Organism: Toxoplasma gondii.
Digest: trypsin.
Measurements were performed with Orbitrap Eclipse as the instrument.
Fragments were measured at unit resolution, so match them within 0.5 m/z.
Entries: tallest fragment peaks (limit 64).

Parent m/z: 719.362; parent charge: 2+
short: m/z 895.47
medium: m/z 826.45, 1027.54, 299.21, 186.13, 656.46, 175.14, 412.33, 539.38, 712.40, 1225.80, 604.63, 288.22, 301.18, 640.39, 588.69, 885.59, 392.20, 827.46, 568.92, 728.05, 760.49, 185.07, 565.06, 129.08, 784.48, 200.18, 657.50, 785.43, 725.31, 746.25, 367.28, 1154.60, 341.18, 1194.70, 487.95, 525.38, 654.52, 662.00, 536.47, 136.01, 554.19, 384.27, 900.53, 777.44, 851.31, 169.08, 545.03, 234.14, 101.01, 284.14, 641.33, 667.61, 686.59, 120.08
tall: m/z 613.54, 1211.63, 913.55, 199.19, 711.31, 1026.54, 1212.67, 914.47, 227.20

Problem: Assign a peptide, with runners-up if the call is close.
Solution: IIGQLSDATFGC(+57.02)R - 0.99

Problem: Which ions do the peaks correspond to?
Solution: 120.08: F immonium; 175.14: y1; 199.19: a2; 227.20: b2; 284.14: b3; 384.27: a4; 392.20: y3; 412.33: b4; 525.38: b5; 539.38: y4; 568.92: y10-H2O^2+; 640.39: y5; 641.33: y5 isotope; 711.31: y6; 712.40: y6 isotope; 826.45: y7; 827.46: y7 isotope; 895.47: y8-H2O; 913.55: y8; 914.47: y8 isotope; 1026.54: y9; 1027.54: y9 isotope; 1154.60: y10; 1211.63: y11; 1212.67: y11 isotope